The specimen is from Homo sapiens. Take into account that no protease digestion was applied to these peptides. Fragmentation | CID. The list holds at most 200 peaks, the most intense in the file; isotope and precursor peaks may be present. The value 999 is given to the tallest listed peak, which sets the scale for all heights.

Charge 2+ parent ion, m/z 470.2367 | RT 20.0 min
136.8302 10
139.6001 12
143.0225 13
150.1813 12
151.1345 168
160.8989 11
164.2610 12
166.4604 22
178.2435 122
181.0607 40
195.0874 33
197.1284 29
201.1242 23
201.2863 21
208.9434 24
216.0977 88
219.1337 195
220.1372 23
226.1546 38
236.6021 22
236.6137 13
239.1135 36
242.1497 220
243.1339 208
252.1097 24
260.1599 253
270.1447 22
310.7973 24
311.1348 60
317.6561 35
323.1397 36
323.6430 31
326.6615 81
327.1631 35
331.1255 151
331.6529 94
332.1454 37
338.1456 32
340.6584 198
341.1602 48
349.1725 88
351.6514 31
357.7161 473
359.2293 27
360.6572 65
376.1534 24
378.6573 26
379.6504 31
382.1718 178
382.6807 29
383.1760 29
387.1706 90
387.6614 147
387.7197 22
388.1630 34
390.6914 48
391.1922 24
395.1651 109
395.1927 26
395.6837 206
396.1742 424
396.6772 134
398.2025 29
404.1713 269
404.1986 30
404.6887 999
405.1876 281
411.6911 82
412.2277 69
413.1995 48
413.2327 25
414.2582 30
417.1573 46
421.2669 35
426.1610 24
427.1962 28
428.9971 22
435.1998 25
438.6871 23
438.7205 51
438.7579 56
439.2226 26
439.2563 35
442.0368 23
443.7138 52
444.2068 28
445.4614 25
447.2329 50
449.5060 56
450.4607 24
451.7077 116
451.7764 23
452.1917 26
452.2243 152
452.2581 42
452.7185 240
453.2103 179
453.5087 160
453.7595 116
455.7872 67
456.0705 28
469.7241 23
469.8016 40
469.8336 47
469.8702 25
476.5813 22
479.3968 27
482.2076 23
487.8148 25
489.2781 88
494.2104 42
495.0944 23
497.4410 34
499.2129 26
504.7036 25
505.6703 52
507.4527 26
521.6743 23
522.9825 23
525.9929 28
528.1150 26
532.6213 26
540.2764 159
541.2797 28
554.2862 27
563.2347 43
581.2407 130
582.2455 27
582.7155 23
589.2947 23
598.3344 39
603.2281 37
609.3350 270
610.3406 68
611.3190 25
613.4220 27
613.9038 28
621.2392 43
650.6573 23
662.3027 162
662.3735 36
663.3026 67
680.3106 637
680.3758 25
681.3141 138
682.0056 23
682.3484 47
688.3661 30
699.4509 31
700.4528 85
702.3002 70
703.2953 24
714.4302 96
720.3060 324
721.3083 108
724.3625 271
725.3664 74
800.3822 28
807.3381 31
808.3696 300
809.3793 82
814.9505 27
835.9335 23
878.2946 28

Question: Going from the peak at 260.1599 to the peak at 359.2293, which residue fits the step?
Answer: Measured gap 99.0694 versus residue mass 99.0684: a match to valine (V).

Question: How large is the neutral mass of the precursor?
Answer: Mass (neutral) 938.459 Da, computed as (m/z − 1.00728) × 2.

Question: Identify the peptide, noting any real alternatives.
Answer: NHQGGSVQL [99%]

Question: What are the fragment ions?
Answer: 260.1599 y2; 359.2293 y3; 688.3661 y7; 252.1097 b2; 494.2104 b5; 581.2407 b6; 680.3106 b7; 340.6584 b7++; 808.3696 b8; 404.6887 b8++; 242.1497 y2-H2O; 243.1339 y2-NH3; 563.2347 b6-H2O; 662.3027 b7-H2O; 331.6529 b7-H2O++; 332.1454 b7-NH3++; 395.6837 b8-H2O++; 396.1742 b8-NH3++; 341.1602 b7++ isotope; 396.6772 b8-NH3++ isotope; 405.1876 b8++ isotope; 582.2455 b6 isotope; 663.3026 b7-H2O isotope; 681.3141 b7 isotope; 809.3793 b8 isotope